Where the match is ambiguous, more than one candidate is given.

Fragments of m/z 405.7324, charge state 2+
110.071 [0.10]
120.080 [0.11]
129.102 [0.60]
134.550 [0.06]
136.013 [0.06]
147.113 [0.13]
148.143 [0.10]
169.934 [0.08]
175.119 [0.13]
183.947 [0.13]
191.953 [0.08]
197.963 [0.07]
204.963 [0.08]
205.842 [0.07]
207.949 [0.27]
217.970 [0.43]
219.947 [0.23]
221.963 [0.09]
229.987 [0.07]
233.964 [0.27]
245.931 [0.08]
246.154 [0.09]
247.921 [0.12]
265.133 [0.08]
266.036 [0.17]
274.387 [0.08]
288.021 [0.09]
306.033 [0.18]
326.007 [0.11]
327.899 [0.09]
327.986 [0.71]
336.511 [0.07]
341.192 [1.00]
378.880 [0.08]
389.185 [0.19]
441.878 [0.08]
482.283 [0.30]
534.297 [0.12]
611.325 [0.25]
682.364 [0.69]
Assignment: KAEHVAR - near certain
Error: -0.7 ppm
Matched intensity: 20%
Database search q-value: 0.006
Residues the ladder does not order: H4-V5
Fragment annotation:
110.071 [0.10] "immonium H"
120.080 [0.11] "?"
129.102 [0.60] "?"
134.550 [0.06] "?"
136.013 [0.06] "?"
147.113 [0.13] "?"
148.143 [0.10] "?"
169.934 [0.08] "?"
175.119 [0.13] "y1"
183.947 [0.13] "?"
191.953 [0.08] "?"
197.963 [0.07] "?"
204.963 [0.08] "?"
205.842 [0.07] "?"
207.949 [0.27] "?"
217.970 [0.43] "?"
219.947 [0.23] "?"
221.963 [0.09] "?"
229.987 [0.07] "?"
233.964 [0.27] "?"
245.931 [0.08] "?"
246.154 [0.09] "y2"
247.921 [0.12] "?"
265.133 [0.08] "?"
266.036 [0.17] "?"
274.387 [0.08] "?"
288.021 [0.09] "?"
306.033 [0.18] "?"
326.007 [0.11] "?"
327.899 [0.09] "?"
327.986 [0.71] "?"
336.511 [0.07] "?"
341.192 [1.00] "?"
378.880 [0.08] "?"
389.185 [0.19] "?"
441.878 [0.08] "?"
482.283 [0.30] "y4"
534.297 [0.12] "?"
611.325 [0.25] "y5"
682.364 [0.69] "y6"

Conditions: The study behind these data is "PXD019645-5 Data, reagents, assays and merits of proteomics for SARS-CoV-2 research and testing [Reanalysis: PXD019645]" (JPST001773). Protein cleavage by trypsin. Run on Orbitrap Fusion Lumos.